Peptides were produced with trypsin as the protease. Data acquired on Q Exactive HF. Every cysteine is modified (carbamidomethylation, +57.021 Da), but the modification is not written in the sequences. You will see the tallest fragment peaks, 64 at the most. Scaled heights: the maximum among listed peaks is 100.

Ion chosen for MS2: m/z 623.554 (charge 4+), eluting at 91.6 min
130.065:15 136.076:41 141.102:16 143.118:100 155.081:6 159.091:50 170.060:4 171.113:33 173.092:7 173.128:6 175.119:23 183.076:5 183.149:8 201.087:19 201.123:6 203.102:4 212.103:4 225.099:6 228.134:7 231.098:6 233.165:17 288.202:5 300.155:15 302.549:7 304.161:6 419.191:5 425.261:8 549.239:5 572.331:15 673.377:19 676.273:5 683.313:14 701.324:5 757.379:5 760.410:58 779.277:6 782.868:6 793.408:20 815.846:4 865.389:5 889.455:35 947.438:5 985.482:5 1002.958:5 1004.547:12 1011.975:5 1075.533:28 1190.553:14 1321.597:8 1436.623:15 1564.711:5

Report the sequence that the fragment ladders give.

The precursor is at m/z 623.554, its charge is 4+, and its neutral mass is 2490.187 Da.

From the C-terminus, the y series, with water plus one proton (19.018) as its origin:
y1 175.119: +156.101 = R
y2 288.202: +113.083 = L/I
y3 425.261: +137.059 = H
y4 572.331: +147.070 = F
y5 673.377: +101.046 = T
y6 760.410: +87.033 = S
y7 889.455: +129.045 = E
y8 1075.533: +186.078 = W
y9 1190.553: +115.020 = D
y10 1321.597: +131.044 = M
y11 1436.623: +115.026 = D
y12 1564.711: +128.088 = K
From the last y ion to the whole peptide (MH+): 926.48 = an unassigned stretch

b ladder (N-terminus first), start = proton (1.007):
b2 171.113: +170.106 = a gap that fits A + V, or G + L/I (order open)
b3 300.155: +129.042 = E

The complement of y 1564.711 lies 627.34 from b 300.155: an unassigned stretch

Together the steps give {170.106}E{627.34}KDMDWESTFHLR, with each open stretch written as its mass. L = Leu or Ile.

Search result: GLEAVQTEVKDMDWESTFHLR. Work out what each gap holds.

GL accounts for the 170.106 gap (calc. 170.106).
AVQTEV accounts for the 627.34 gap (calc. 627.323).
Its calculated mass is 2490.185 Da, and the precursor gives 2490.187.

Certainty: confident, 99%
Labelled peaks:
  143.118 a2
  760.410 y6
  159.091 imm(W)
  889.455 y7
  171.113 b2
  1075.533 y8
  175.119 y1
  673.377 y5
  201.087 int. EA
  1436.623 y11
  572.331 y4
  300.155 b3
  1190.553 y9
  425.261 y3
  1321.597 y10
  173.092 int. EA-CO
  228.134 int. VQ
  782.868 y12++
  231.098 int. TE
  947.438 y15++
  288.202 y2
  1564.711 y12
  183.076 int. EA-H2O
  1002.958 y16-NH3++
  203.102 int. TE-CO